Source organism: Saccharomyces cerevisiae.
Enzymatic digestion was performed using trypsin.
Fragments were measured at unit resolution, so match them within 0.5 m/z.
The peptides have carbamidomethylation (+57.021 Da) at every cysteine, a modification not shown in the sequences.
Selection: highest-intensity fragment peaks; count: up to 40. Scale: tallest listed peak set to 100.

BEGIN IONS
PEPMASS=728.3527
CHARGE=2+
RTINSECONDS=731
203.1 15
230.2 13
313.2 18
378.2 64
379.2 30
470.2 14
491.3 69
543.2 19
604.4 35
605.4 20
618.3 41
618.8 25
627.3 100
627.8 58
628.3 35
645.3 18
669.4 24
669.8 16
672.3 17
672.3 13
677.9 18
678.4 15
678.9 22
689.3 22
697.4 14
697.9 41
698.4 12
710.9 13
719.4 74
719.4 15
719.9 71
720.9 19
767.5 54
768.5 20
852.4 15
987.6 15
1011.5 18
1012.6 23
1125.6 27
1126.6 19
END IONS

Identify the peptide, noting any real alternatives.
1) TTQNDEYILSGSK | 0.99

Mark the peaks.
203.1 [b2], 313.2 [b3-H2O], 378.2 [y4], 491.3 [y5], 543.2 [b5-NH3], 604.4 [y6], 618.3 [y11-H2O^2+], 627.3 [y11^2+], 672.3 [b6-NH3], 677.9 [y12^2+], 689.3 [b6], 719.4 [prec-H2O^2+], 767.5 [y7], 768.5 [y7 isotope], 852.4 [b7], 1011.5 [y9], 1125.6 [y10], 1126.6 [y10 isotope]

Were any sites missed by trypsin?
None.

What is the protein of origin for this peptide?
General transcriptional corepressor TUP1 (TUP1, P16649), residues 638 to 650.

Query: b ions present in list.
b2, b6 and b7.